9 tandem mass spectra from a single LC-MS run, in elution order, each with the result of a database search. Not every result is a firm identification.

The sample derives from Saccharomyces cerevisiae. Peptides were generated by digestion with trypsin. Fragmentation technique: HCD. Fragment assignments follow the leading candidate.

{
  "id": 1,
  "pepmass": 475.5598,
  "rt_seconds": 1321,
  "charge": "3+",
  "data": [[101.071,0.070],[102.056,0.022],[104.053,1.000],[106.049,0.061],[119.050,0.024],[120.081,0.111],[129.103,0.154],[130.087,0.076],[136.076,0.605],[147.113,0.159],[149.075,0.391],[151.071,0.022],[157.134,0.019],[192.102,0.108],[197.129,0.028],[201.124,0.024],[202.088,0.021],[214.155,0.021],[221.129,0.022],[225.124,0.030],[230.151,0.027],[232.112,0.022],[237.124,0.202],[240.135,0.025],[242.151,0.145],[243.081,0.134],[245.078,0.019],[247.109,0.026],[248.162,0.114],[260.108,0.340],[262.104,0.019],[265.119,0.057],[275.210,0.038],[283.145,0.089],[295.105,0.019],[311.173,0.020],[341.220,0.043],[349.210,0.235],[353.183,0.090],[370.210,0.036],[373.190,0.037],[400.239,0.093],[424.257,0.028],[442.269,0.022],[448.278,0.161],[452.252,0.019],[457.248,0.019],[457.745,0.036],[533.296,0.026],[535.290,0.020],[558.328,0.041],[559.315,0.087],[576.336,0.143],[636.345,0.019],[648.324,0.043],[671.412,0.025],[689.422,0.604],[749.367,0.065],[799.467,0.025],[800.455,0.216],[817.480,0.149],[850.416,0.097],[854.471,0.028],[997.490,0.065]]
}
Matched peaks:
- Imm-E, 102.06
- Imm-F, 120.08
- y1-H2O, 129.10
- y1-NH3, 130.09
- Imm-Y, 136.08
- y1, 147.11
- a2, 237.12
- b2-H2O, 247.11
- b2, 265.12
- y2, 275.21
- y4, 533.30
- y5, 648.32
- y6, 749.37
- y7, 850.42
- y8, 997.49
Peptide: YTYFTTDEEKK (prob. 0.99)
Matched intensity: 26%
Probable co-eluting peptide: MQLQVTTK, 2+, precursor 474.77. Ions: y2 248.16, b2 260.11, y3 349.21, b3 373.19, y4 448.28, y5 576.34, y6 689.42, y7 817.48

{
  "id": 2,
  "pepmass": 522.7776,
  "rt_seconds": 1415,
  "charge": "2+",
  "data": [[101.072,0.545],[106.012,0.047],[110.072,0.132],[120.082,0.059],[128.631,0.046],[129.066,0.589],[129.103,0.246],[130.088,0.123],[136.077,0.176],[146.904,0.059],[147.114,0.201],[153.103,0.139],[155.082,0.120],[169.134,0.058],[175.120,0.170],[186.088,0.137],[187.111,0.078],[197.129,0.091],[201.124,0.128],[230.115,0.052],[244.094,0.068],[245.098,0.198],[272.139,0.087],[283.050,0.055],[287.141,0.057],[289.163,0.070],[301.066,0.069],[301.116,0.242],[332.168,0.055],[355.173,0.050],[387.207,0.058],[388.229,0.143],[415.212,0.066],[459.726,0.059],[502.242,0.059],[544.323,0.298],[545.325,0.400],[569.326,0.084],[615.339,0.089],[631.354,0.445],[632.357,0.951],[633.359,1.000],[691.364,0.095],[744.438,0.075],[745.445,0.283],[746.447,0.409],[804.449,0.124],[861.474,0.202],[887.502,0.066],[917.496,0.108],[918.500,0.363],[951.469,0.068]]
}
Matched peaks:
- a2, 101.07
- b2, 129.07
- y1, 175.12
- b3, 186.09
- internal AGD, 244.09
- y2-NH3, 272.14
- y2, 289.16
- b4, 301.12
- y3, 388.23
- y5, 544.32
- y6, 631.35
- y7, 744.44
Peptide: GAGDLSGVVNR (prob. 0.99)
Matched intensity: 30%

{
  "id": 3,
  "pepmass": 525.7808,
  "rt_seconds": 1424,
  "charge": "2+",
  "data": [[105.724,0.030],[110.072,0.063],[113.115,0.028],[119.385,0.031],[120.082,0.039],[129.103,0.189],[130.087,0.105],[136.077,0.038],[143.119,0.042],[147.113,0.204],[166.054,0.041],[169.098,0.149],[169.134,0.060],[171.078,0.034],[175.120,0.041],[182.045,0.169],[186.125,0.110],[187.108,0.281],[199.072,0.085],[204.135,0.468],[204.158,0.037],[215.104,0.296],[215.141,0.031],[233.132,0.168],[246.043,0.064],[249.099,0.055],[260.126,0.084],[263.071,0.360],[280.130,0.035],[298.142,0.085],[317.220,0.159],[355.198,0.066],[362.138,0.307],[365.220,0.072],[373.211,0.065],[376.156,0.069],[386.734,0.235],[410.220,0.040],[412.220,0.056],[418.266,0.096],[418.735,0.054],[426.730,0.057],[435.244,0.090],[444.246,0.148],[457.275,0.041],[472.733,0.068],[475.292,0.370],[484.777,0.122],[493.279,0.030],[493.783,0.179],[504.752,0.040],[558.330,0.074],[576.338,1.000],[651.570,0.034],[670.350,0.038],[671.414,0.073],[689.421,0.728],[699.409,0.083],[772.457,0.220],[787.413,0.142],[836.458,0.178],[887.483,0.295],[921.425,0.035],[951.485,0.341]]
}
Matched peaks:
- y1-H2O, 129.10
- y1-NH3, 130.09
- y1, 147.11
- y2-H2O, 186.13
- a2, 187.11
- y2, 204.14
- b2, 215.10
- internal IT, 215.14
- internal TGT, 260.13
- internal DM(ox), 263.07
- b3-CH4SO, 298.14
- y3, 317.22
- b3, 362.14
- internal ITGT, 373.21
- internal DM(ox)I, 376.16
- y8-CH4SO 2+, 386.73
- y8-NH3 2+, 410.22
- y4, 418.27
- y8 2+, 418.74
- y5-H2O, 457.28
- y5, 475.29
- precursor-CH4SO 2+, 493.78
- y6-H2O, 558.33
- y6, 576.34
- y7-H2O, 671.41
- y7, 689.42
- y8-CH4SO, 772.46
- y8, 836.46
- y9-CH4SO, 887.48
- y9, 951.49
Peptide: VDM(ox)ITGTLGK (prob. 0.99)
Matched intensity: 75%

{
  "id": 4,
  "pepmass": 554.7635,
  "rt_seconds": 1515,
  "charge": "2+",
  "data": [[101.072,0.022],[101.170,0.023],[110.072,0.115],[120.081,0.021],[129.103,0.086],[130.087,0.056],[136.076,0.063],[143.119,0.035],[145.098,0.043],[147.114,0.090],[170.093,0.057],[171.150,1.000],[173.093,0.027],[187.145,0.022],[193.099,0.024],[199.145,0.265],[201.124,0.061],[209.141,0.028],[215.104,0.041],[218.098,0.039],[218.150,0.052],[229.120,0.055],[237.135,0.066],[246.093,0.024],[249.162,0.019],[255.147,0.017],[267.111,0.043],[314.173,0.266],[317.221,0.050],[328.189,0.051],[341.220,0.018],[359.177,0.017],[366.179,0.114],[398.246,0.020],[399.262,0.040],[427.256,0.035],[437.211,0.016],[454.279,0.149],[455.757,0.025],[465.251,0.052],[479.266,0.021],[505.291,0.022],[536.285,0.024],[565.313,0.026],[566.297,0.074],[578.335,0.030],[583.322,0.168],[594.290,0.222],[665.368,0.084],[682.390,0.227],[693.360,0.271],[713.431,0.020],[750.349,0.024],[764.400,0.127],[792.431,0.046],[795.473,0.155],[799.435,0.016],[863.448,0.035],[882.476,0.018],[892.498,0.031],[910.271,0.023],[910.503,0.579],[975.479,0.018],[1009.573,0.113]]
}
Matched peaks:
- y1-H2O, 129.10
- y1-NH3, 130.09
- y1, 147.11
- a2, 218.10
- b2, 246.09
- b3, 359.18
- y6, 750.35
- y7-CH4SO, 799.44
Peptide: NMLLDM(ox)NNK (prob. 0.90)
Matched intensity: 6%

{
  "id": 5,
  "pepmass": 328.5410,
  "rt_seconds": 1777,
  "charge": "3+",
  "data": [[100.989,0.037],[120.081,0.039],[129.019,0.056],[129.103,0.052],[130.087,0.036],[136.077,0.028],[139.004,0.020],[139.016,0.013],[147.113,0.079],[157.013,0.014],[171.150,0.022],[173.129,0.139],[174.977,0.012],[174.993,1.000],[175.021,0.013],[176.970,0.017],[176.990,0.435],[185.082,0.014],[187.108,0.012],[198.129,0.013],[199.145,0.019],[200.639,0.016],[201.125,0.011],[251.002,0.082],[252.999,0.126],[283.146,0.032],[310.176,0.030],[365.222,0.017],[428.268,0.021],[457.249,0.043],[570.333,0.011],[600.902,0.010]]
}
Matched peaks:
- y1-H2O, 129.10
- y1-NH3, 130.09
- y1, 147.11
- y3 2+, 173.13
- b3, 428.27
Peptide: KWLPNVVK (prob. 0.75)

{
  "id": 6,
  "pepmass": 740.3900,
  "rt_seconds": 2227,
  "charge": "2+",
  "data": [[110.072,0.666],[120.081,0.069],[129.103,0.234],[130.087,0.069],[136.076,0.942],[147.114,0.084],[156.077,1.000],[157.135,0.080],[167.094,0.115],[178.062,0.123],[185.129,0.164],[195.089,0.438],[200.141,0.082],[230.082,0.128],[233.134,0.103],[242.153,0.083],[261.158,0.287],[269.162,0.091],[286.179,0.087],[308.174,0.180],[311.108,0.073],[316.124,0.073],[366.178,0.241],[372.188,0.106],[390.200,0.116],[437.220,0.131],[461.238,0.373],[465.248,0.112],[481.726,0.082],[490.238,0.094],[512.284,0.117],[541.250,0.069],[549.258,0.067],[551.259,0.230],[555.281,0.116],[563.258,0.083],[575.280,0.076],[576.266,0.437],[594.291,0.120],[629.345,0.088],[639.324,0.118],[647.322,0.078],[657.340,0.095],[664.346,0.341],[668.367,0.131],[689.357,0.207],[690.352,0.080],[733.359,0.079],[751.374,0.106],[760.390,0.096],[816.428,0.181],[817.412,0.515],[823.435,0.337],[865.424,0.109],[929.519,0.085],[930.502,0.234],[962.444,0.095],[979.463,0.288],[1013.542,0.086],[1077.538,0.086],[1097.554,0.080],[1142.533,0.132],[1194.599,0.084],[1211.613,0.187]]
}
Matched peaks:
- Imm-H, 110.07
- Imm-F, 120.08
- y1, 156.08
- a2, 157.14
- b2, 185.13
- y2, 269.16
- b3, 286.18
- y3-NH3, 366.18
- internal PELTN, 555.28
- a6, 629.35
- b6-H2O, 639.32
- b6, 657.34
- internal PELTNI, 668.37
- y7, 823.44
- b8-H2O, 865.42
- y10, 1194.60
- b11, 1211.61
Peptide: IATFSHPELTNIH (prob. 0.99)
Matched intensity: 31%

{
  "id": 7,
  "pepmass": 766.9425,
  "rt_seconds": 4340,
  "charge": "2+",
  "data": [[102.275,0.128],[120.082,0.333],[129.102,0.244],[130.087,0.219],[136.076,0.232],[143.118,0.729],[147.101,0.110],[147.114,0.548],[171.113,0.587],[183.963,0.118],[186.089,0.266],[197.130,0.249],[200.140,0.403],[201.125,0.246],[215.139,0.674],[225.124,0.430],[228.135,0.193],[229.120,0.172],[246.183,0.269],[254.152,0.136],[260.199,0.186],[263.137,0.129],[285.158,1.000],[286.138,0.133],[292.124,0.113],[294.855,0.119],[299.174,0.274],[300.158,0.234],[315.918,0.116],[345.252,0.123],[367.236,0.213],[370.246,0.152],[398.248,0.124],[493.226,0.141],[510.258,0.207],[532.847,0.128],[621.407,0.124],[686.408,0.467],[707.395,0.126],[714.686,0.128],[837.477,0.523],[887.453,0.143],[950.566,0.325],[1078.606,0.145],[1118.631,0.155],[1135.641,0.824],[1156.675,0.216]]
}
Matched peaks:
- y1-H2O, 129.10
- y1-NH3, 130.09
- Imm-Y, 136.08
- a2, 143.12
- y1, 147.11
- b2, 171.11
- internal AN, 186.09
- internal IT-H2O, 197.13
- internal NL-CO, 200.14
- internal IT, 215.14
- internal NL, 228.14
- y2, 246.18
- b3, 285.16
- internal ANL, 299.17
- y3, 345.25
- y5, 621.41
- y7, 837.48
- y8, 950.57
- y10, 1135.64
Peptide: VANLGQITDYLVVK (prob. 0.99)
Matched intensity: 61%

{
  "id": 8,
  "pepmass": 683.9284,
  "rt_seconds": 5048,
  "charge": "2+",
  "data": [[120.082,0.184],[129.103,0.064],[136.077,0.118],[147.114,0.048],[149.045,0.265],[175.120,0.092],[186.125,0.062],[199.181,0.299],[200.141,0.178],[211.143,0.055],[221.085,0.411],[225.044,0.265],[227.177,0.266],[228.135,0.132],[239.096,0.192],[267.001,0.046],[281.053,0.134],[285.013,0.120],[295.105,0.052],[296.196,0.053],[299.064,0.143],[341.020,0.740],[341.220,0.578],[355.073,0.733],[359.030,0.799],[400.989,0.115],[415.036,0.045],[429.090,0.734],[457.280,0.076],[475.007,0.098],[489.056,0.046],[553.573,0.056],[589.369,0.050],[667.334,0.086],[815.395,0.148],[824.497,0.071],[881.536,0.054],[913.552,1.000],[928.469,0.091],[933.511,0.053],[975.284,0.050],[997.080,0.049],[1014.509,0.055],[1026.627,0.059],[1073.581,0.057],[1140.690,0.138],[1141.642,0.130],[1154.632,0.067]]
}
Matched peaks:
- y1, 175.12
- a2, 199.18
- b2, 227.18
- b3, 341.22
- y8 2+, 457.28
- y5, 589.37
- y8, 913.55
- y10, 1140.69
Peptide: LLNIPNILTLSR (prob. 0.90)
Matched intensity: 27%

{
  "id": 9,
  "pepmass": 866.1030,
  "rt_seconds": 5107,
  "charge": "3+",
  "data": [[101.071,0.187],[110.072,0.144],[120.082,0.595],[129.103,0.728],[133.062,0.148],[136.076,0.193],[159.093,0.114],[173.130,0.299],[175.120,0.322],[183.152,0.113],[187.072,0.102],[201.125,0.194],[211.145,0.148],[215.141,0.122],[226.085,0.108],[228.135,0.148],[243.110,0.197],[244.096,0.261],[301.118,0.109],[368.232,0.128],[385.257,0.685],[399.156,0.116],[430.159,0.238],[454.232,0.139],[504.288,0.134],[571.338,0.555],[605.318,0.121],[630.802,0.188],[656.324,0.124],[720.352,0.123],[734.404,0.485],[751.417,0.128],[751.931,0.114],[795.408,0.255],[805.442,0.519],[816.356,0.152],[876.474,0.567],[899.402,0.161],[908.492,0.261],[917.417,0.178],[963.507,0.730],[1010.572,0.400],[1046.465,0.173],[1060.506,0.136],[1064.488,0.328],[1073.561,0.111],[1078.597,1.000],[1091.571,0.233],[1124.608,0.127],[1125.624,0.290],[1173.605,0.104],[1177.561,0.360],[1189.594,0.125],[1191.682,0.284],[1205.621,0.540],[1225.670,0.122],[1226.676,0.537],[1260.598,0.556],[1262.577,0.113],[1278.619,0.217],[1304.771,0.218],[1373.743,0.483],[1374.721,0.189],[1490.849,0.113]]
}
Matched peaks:
- Imm-Q, 101.07
- Imm-H, 110.07
- Imm-F, 120.08
- Imm-Y, 136.08
- Imm-W, 159.09
- a2, 173.13
- y1, 175.12
- internal PL-CO, 183.15
- b2, 201.13
- internal PL, 211.15
- internal LT, 215.14
- internal IN, 228.14
- internal NQ, 243.11
- y3-NH3, 368.23
- y3, 385.26
- y4, 571.34
- b11-H2O 2+, 630.80
- y5, 734.40
- y6, 805.44
- b7, 816.36
- y7, 876.47
- b8-H2O, 899.40
- b8, 917.42
- y8, 963.51
- b9-H2O, 1046.47
- b9, 1064.49
- y9-H2O, 1073.56
- y9, 1091.57
- b10, 1177.56
- y20-H2O 2+, 1189.59
- y10, 1205.62
- b11-H2O, 1260.60
- b11, 1278.62
Peptide: SLFDEHSTFLTINQSAAYWPLR (prob. 0.99)
Matched intensity: 57%